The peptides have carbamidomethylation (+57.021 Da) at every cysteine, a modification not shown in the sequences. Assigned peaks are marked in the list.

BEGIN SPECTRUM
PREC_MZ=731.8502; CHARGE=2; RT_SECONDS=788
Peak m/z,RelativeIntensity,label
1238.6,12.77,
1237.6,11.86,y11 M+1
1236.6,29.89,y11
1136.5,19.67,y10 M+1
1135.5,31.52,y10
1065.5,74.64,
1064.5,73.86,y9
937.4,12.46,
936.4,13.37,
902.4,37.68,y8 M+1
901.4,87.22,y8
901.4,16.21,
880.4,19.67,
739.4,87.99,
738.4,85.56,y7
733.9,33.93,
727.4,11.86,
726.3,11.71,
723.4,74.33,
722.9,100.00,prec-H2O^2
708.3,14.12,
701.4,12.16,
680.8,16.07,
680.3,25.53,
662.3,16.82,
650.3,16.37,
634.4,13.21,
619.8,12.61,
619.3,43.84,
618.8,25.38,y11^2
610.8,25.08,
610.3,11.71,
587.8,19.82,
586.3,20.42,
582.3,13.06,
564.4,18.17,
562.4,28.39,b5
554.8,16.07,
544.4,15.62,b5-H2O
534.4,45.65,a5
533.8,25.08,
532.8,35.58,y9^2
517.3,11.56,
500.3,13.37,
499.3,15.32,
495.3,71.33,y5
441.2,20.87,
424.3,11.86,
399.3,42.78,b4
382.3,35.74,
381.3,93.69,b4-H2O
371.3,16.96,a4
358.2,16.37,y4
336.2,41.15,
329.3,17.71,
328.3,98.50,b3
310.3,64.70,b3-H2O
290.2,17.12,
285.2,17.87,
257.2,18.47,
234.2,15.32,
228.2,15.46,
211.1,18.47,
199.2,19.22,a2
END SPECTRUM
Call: LITAYYNEHGPGQ
Match confidence: confident
Mods: none
Elemental formula: C66H95N17O21
Calculated monoisotopic mass: 1461.6888 Da
Error: -2.0 ppm
Backbone bonds with an ion: 7 of 12
Source protein: Protein EAR1 (EAR1, Q03212)
Location: 75-87
Measured neutral mass: 1461.686 Da
Cleavage: one end was not made by the enzyme
Order taken from the database: N7-E8, G10-Q13

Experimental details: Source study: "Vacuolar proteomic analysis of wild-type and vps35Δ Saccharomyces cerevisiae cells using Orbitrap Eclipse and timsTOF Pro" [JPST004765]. Sampled organism(s): Saccharomyces cerevisiae. Label-free proteomics of vacuoles isolated from wild-type and vps35Δ (retromer-deficient) Saccharomyces cerevisiae BY4741 cells harvested at stationary phase. The aim is to identify retromer cargoes that accumulate on vacuoles when retromer fails and that promote vacuolar membrane curvature linked to lipid droplet degradation. The sample: strain: BY4741; material: isolated vacuoles; genotype: vps35 deletion; time: stationary phase. The digesting enzyme was trypsin. Fragments were measured at unit resolution, so match them within 0.5 m/z.